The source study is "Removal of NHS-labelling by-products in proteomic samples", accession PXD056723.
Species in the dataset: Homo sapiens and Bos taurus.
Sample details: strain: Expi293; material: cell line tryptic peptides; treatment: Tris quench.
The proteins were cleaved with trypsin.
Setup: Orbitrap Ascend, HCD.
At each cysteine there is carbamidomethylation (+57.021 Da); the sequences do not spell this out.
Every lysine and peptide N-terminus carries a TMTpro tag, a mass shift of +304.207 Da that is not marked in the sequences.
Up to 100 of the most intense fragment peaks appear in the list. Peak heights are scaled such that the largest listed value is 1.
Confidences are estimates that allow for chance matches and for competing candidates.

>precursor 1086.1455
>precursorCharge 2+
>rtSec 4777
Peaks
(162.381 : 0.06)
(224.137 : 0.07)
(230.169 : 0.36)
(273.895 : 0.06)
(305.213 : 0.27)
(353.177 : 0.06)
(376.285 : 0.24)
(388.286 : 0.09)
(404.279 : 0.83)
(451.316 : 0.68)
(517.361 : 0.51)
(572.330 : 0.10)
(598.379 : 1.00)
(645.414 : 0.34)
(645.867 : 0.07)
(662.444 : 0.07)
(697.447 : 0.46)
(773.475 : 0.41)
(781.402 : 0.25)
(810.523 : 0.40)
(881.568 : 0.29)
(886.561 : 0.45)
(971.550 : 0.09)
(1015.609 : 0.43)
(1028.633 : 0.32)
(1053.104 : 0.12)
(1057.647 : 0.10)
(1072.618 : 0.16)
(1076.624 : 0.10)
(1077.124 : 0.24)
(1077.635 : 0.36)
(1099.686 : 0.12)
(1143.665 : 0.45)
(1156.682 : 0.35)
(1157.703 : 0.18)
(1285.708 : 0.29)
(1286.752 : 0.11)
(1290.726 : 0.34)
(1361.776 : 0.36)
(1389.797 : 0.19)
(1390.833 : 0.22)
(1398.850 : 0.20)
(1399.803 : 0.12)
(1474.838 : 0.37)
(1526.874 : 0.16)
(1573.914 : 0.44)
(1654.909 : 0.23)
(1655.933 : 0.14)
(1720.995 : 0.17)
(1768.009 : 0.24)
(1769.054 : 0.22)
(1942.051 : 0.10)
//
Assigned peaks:
305.213: intact tag
376.285: a(1)
404.279: b(1)
451.316: y(1)
517.361: b(2)
598.379: y(2)
645.414: b(3)
697.447: y(3)
773.475: b(4)
810.523: y(4)
881.568: y(5)
886.561: b(5)
1015.609: b(6)
1028.633: y(6)
1072.618: b(7)
1077.124: precursor-H2O^2+
1077.635: precursor-NH3^2+
1099.686: y(7)
1143.665: b(8)
1156.682: y(8)
1290.726: b(9)
1361.776: b(10)
1474.838: b(11)
1526.874: y(11)
1573.914: b(12)
1654.909: y(12)
1720.995: b(13)
1768.009: y(13)
Suggested sequence: VIQQLEGAFALVFK (prob. 0.99)
Precursor mass error: -11.4 ppm | Matched intensity: 76% | Bond coverage: 13 of 13 | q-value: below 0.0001